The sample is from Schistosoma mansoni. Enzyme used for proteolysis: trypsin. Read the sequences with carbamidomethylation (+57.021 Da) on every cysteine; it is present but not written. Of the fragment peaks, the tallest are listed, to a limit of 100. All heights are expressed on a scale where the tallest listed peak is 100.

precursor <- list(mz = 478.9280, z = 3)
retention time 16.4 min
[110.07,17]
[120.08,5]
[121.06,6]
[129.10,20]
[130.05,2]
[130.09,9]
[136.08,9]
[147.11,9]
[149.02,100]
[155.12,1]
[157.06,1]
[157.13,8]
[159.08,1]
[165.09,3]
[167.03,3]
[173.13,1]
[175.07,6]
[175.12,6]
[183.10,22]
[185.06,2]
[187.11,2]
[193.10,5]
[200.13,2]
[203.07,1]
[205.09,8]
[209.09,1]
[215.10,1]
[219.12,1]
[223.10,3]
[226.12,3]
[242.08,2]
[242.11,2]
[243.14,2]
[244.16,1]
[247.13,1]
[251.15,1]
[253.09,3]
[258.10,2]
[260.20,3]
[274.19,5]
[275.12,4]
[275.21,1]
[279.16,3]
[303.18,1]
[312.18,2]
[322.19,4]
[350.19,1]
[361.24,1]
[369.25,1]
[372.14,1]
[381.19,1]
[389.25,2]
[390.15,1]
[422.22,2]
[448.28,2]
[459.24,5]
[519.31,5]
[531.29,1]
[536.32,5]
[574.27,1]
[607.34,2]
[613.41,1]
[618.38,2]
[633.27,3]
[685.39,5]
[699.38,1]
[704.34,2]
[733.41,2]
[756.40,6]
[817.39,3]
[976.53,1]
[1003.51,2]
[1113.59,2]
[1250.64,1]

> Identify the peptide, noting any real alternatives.
* ALHHDKDVASTLK: 99%

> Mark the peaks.
110.07 imm. H, 129.10 y1-H2O+, 130.09 y1-NH3+, 147.11 y1+, 157.13 a2+, 260.20 y2+, 322.19 b3+, 361.24 y3+, 381.19 int(HDK), 390.15 int(HHD), 448.28 y4+, 459.24 b4+, 519.31 y5+, 574.27 b5+, 618.38 y6+, 733.41 y7+, 817.39 b7+, 976.53 y9+, 1113.59 y10+, 1250.64 y11+

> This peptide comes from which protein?
Dynein light chain (c3412_g1_i1, A0A146MGF5), residues 31 to 43.

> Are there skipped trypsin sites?
It contains 1, located after K6.

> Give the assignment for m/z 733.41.
For m/z 733.41, the assignment is y7+: the last 7 residues (DVASTLK), charge 1+.